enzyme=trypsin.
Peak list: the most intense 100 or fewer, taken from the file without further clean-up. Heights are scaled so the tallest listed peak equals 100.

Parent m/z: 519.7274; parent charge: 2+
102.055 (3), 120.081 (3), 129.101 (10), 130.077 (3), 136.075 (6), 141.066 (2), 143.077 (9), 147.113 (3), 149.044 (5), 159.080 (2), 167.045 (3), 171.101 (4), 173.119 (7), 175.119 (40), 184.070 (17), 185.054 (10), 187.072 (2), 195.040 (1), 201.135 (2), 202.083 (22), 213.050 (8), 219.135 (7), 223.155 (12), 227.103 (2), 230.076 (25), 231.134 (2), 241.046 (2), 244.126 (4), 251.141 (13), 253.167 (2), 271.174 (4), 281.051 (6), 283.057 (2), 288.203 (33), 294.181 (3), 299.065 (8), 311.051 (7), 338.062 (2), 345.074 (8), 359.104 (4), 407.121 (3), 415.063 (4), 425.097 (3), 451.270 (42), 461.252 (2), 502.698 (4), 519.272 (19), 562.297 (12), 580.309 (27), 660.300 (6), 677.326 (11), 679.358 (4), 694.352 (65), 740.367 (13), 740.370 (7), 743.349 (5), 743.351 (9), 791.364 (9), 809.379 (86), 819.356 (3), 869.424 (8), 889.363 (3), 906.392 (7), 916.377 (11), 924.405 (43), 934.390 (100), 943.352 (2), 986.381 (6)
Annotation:
ion	m/z
imm(E)	102.06
imm(Y)	136.08
y1	175.12
a2	202.08
b2-NH3	213.05
b2	230.08
y2-NH3	271.17
y2	288.20
y3	451.27
y4-H2O	562.30
y4	580.31
y5-NH3	677.33
y5	694.35
y6-H2O	791.36
y6	809.38
y7-H2O	906.39
y7	924.41
Proposed peptide: NDDNEYLR
Posterior probability: 99%
Elemental formula: C42H63N13O18
Calculated mass: 1037.4414 Da
Share of listed intensity explained: 54%
Bond coverage: 7 of 7
Precursor neutral mass: 1037.440 Da
Order not shown by the fragments: none